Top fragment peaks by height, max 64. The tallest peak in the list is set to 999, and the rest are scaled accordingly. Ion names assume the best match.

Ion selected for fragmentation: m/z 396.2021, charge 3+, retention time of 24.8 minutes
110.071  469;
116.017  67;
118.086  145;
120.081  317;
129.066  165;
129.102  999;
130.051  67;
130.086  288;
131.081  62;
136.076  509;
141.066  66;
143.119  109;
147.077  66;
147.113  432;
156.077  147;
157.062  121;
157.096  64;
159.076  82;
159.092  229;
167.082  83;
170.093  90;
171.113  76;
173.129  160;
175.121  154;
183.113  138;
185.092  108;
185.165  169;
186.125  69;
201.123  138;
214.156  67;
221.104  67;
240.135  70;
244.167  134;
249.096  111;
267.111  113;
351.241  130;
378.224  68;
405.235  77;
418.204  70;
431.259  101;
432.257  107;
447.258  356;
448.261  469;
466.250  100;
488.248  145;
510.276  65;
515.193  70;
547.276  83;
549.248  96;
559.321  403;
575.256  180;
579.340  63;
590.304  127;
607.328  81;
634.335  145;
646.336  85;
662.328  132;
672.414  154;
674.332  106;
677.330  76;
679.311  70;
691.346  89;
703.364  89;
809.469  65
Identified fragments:
110.07  imm. H
129.10  y1-H2O+
130.09  y1-NH3+
147.11  y1+
185.09  b2-CH4SO+
249.10  b4-H2O++
405.24  y8++
431.26  y4+
515.19  b4+
559.32  y6+
672.41  y7+
809.47  y8+
Candidate peptides:
1. TM[Oxidation]EHLGAGNIK [99%]
PTMs: oxidation on M2
Chemical formula: C49H83N15O17S
Theoretical neutral mass: 1185.5812 Da
Error: +2.7 ppm
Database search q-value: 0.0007
Protein: Fibronectin type-III domain-containing protein (LOC110437898, A0AB32TFN5)
Species: Danio rerio
Neutral mass: 1185.584 Da
Specificity: one end was not made by the enzyme
Order not shown by the fragments: T1-E3, G6-A7, G8-I10

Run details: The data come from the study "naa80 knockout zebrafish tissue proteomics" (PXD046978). Species of origin: Danio rerio. Conditions of this sample: material: gut; genotype: wild type. The proteins were cleaved with trypsin. These are HCD spectra acquired on Orbitrap Exploris 480.